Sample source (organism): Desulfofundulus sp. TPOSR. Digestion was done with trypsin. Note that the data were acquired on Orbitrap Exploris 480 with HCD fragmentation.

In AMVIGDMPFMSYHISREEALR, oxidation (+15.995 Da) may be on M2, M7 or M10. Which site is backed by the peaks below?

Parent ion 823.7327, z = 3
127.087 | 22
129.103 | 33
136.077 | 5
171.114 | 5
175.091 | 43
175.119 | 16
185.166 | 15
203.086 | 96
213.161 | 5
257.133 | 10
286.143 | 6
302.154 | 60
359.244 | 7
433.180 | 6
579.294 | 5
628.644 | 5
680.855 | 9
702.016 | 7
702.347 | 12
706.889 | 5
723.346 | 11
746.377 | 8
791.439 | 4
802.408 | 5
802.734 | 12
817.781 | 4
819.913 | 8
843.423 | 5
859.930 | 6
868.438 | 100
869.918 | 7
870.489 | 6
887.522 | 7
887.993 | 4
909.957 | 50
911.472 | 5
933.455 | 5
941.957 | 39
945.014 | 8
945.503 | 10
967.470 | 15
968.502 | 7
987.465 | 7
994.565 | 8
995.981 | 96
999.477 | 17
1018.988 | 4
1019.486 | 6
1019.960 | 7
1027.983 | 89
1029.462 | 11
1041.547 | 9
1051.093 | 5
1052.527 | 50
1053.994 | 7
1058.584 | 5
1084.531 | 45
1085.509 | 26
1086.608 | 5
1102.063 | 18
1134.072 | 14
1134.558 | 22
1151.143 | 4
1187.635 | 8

The site that agrees with y12^2+ at 746.377, y13^2+ at 819.913 and y14^2+ at 868.438 is M7 and not M10. Checked against b2 at 203.086, b3 at 302.154 and y17^2+ at 1027.983: M7 fits, no fit for M2. It is on M7, making the peptide AMVIGDM[Oxidation]PFMSYHISREEALR.

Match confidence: 99%
Peak assignments: 136.077: imm(Y); 171.114: int. IG; 175.091: a2; 175.119: y1; 185.166: int. VI-28; 203.086: b2; 213.161: int. VI; 286.143: int. IGD; 302.154: b3; 359.244: y3; 433.180: int. IGDM[Oxidation]; 680.855: y11^2+; 746.377: y12^2+; 802.408: precursor-64^3+; 819.913: y13^2+; 859.930: y14-17^2+; 868.438: y14^2+; 909.957: y15-64^2+; 933.455: y15-17^2+; 941.957: y15^2+; 967.470: y16-64^2+; 995.981: y17-64^2+; 999.477: y16^2+; 1018.988: y17-18^2+; 1019.486: y17-18^2+ iso1; 1027.983: y17^2+; 1052.527: y18-64^2+; 1084.531: y18^2+; 1102.063: y19-64^2+; 1134.072: y19^2+